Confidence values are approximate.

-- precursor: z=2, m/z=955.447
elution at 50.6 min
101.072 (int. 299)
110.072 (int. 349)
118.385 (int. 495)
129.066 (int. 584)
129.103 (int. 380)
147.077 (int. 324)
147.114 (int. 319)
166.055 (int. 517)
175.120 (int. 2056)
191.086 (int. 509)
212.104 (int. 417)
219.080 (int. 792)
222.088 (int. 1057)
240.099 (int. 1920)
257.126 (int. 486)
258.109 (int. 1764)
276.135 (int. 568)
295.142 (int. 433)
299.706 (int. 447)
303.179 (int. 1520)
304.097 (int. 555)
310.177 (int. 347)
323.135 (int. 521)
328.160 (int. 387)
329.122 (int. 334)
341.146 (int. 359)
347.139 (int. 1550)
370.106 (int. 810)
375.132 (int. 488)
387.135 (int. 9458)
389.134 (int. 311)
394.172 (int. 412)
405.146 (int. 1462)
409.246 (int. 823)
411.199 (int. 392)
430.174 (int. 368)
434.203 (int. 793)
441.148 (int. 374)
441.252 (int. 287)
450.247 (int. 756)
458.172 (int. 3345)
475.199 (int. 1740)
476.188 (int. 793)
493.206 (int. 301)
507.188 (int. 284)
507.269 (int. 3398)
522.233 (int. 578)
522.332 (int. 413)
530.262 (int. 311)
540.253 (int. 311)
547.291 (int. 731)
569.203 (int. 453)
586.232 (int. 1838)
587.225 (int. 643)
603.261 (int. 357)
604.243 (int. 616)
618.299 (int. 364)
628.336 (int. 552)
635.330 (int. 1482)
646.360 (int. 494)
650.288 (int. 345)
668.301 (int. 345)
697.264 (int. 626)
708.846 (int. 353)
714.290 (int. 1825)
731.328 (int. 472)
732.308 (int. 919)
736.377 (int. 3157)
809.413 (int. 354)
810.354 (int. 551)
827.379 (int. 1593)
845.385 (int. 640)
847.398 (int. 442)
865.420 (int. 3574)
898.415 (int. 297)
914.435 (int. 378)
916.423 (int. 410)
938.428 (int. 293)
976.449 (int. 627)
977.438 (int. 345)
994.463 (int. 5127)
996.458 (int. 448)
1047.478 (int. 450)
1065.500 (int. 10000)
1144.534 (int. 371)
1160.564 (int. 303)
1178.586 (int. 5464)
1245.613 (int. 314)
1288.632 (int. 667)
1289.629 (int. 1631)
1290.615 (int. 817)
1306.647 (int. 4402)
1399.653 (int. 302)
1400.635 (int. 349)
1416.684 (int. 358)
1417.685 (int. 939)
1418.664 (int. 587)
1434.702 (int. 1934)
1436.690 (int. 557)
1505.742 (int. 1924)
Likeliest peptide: EQM(ox)AQQLAEETQGFQR
Certainty: very high
Next best: none in contention
Modified residues: oxidation on M3; Chemical formula: C78H124N24O30S; Intensity explained: 77%; Bonds covered: 14 of 15; Protein: Plectin (PLEC, Q15149); Residues: 2488-2503; Neutral mass: 1908.879 Da; Order not shown by the fragments: E1-Q2
Labelled peaks: 101.072: Imm-Q, 175.120: y1, 191.086: internal M(ox)A-CO, 219.080: internal M(ox)A, 240.099: b2-H2O, 257.126: internal QQ, 258.109: b2, 276.135: internal FQ, 303.179: y2, 341.146: b3-CH4SO, 347.139: internal QM(ox)A, 387.135: b3-H2O, 405.146: b3, 434.203: internal TQGF, 450.247: y3, 458.172: b4-H2O, 475.199: internal QM(ox)AQ, 476.188: b4, 507.269: y4, 586.232: b5-H2O, 604.243: b5, 618.299: y5-NH3, 635.330: y5, 668.301: b6-CH4SO, 708.846: y12-H2O(2+), 714.290: b6-H2O, 732.308: b6, 736.377: y6, 827.379: b7-H2O, 845.385: b7, 865.420: y7, 898.415: b8-H2O, 916.423: b8, 976.449: y8-H2O, 977.438: y8-NH3, 994.463: y8, 1065.500: y9, 1178.586: y10, 1288.632: y11-H2O, 1289.629: y11-NH3, 1306.647: y11, 1416.684: y12-H2O, 1417.685: y12-NH3, 1434.702: y12, 1505.742: y13

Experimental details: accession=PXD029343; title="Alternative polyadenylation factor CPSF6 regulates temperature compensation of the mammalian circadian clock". In terms of species, the sample is from Homo sapiens. Recorded for this sample: strain: U-2 OS; material: cells. Protease: trypsin. Instrument: Q Exactive HF, HCD.